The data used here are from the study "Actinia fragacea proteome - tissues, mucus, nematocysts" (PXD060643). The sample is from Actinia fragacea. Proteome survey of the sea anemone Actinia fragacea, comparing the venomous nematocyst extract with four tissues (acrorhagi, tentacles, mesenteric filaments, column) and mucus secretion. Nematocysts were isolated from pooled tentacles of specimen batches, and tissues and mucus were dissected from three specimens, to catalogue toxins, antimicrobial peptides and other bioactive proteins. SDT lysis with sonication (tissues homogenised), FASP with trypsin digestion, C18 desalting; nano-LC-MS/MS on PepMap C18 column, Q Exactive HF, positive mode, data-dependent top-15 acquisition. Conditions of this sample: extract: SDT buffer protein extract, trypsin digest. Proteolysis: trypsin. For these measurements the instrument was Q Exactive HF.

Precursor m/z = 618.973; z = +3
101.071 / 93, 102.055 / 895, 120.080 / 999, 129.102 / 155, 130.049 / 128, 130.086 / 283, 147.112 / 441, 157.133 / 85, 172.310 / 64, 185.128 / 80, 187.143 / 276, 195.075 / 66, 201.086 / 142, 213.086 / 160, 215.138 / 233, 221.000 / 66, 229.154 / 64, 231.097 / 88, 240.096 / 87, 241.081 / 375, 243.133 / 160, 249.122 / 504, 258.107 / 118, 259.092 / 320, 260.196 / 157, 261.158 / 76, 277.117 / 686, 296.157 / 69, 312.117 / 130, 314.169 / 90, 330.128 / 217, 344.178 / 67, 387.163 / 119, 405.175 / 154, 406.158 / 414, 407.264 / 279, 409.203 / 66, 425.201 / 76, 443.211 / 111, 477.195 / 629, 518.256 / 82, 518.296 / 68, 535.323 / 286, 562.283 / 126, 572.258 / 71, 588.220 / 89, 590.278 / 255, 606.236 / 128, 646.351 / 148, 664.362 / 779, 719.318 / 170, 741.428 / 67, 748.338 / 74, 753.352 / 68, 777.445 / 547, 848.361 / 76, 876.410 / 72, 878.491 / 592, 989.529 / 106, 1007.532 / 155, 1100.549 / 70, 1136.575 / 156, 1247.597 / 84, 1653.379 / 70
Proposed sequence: FEEAIEEETLEQFLK, 0.99
Modified residues: none | Monoisotopic mass: 1853.8935 Da | Matched intensity: 91% | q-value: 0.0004 | From protein: SH3 domain-binding glutamic acid-rich-like protein (LOC116303176, A0A6P8INB4) | Protein positions: 78-92 | Residues whose order the peaks leave open: F1-E2
Assignments:
mz,ion
101.071,imm(Q)
102.055,imm(E)
120.080,imm(F)
129.102,y1-H2O+
130.086,y1-NH3+
147.112,y1+
157.133,int(AI-CO)
185.128,int(AI)
187.143,int(TL-CO)
201.086,int(EA)
213.086,int(ET-H2O)
215.138,int(TL)
231.097,int(ET)
240.096,int(EQ-H2O)
241.081,int(EE-H2O)
243.133,int(IE)
249.122,a2+
258.107,int(EQ)
259.092,int(EE)
260.196,y2+
261.158,int(FL)
277.117,b2+
296.157,int(EAI-H2O)
312.117,int(EEA-H2O)
314.169,int(EAI)
330.128,int(EEA)
344.178,int(ETL)
387.163,int(EQF-H2O)
405.175,int(EQF)
406.158,b3+
407.264,y3+
443.211,int(EEAI)
477.195,b4+
518.256,int(LEQF)
518.296,y4-NH3+
535.323,y4+
562.283,a5+
590.278,b5+
646.351,y5-H2O+
664.362,y5+
719.318,b6+
777.445,y6+
848.361,b7+
878.491,y7+
989.529,y8-H2O+
1007.532,y8+
1136.575,y9+
1247.597,y10-H2O+